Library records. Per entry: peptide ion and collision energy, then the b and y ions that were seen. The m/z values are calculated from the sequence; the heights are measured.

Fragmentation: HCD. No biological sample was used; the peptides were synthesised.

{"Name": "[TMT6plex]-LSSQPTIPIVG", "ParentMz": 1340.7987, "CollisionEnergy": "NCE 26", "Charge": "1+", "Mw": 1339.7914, "mz": [956.561, 645.377, 843.477, 1265.767, 1166.698, 696.429, 385.245, 517.318, 343.254, 430.286, 742.430, 1053.614], "rel": [100, 23, 16, 14, 10, 4, 3, 2, 1, 1, 1, 1], "ion": ["b7", "b4", "b6", "b10", "b9", "y7", "y4", "b3", "b1", "b2", "b5", "b8"]}

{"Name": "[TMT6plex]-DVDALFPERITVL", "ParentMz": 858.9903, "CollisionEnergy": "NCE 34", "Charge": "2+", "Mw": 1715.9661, "mz": [559.292, 345.197, 890.482, 743.414, 1158.688, 630.330, 827.499, 636.843, 601.403, 444.266, 793.443, 743.909, 974.567, 1372.783, 1273.715, 1087.651, 231.170, 1116.578, 693.385], "rel": [100, 63, 57, 51, 43, 36, 29, 24, 20, 17, 16, 14, 14, 13, 12, 8, 6, 6, 4], "ion": ["b3", "b1", "b6", "b5", "y10", "b4", "y7", "b9++", "y5", "b2", "b12++", "b11++", "y8", "y12", "y11", "y9", "y2", "b8", "b10++"]}

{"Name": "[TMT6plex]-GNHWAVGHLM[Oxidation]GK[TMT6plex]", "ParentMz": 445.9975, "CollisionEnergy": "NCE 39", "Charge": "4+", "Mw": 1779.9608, "mz": [401.235, 538.294, 433.297, 398.209, 362.690, 287.192, 580.333, 376.276, 269.650, 444.252, 693.417, 476.254, 529.305, 415.741, 795.410, 951.500, 447.743, 493.786, 724.373, 894.478, 290.670, 347.212, 544.783], "rel": [100, 84, 73, 32, 24, 20, 20, 16, 15, 13, 13, 11, 11, 10, 7, 7, 6, 6, 4, 4, 2, 2, 2], "ion": ["b2", "b3", "y2", "b5++", "b4++", "b1", "y3", "y1", "b3++", "y6++", "y4", "b7++", "y8++", "y5++", "b5", "b7", "b6++", "y7++", "b4", "b6", "y3++", "y4++", "b8++"]}

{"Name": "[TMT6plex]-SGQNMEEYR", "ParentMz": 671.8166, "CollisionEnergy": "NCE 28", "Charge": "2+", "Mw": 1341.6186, "mz": [175.119, 338.182, 1005.451, 876.408, 616.325, 747.366, 1168.514, 467.225, 1026.431, 502.282, 317.202, 841.351, 596.267, 727.308, 969.409], "rel": [100, 88, 73, 45, 30, 22, 20, 19, 18, 14, 12, 4, 3, 3, 3], "ion": ["y1", "y2", "b7", "b6", "b4", "b5", "b8", "y3", "y8", "b3", "b1", "y6", "y4", "y5", "y7"]}

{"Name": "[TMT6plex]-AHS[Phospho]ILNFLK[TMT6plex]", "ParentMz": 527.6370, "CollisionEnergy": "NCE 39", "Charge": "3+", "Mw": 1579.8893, "mz": [376.276, 489.360, 636.428, 750.471, 303.136, 438.266, 219.637, 301.207, 359.678, 473.241, 863.555, 416.220, 318.718, 375.739, 546.776, 831.433], "rel": [100, 74, 36, 36, 35, 18, 14, 12, 11, 9, 6, 5, 1, 1, 1, 1], "ion": ["y1", "y2", "y3", "y4", "b3++", "b2", "b2++", "b1", "b4++", "b6++", "y5", "b5++", "y3++", "y4++", "b7++", "b5"]}

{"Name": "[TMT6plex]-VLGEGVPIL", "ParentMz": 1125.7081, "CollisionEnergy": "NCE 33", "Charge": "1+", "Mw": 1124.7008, "mz": [784.477, 685.408, 628.387, 329.239, 442.323, 342.239, 499.344, 994.613, 881.529], "rel": [100, 92, 25, 23, 19, 11, 9, 9, 4], "ion": ["b6", "b5", "b4", "b1", "b2", "y3", "b3", "b8", "b7"]}

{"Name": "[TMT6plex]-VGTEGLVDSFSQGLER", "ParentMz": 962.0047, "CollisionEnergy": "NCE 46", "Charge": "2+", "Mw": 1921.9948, "mz": [175.119, 673.372, 329.239, 786.456, 923.458, 386.260, 616.350, 487.308, 1000.551, 474.267, 304.162, 602.326, 885.524, 689.358, 417.246, 1087.583, 836.426, 1038.485, 1307.659, 1137.553], "rel": [100, 78, 49, 44, 44, 35, 34, 24, 19, 17, 9, 9, 9, 8, 6, 6, 5, 4, 3, 1], "ion": ["y1", "b5", "b1", "b6", "y8", "b2", "b4", "b3", "b8", "y4", "y2", "y5", "b7", "y6", "y3", "b9", "y7", "y9", "y12", "y10"]}

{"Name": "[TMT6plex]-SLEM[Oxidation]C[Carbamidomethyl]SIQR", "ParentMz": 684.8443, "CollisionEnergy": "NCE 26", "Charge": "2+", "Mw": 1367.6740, "mz": [175.119, 559.329, 1194.570, 317.202, 1066.511, 430.286, 810.360, 953.427, 1052.486, 939.402, 663.324, 706.364, 503.294, 866.395, 303.178, 416.262], "rel": [100, 80, 56, 48, 48, 41, 40, 33, 30, 28, 24, 21, 19, 16, 10, 8], "ion": ["y1", "b3", "b8", "b1", "b7", "b2", "y6", "b6", "y8", "y7", "y5", "b4", "y4", "b5", "y2", "y3"]}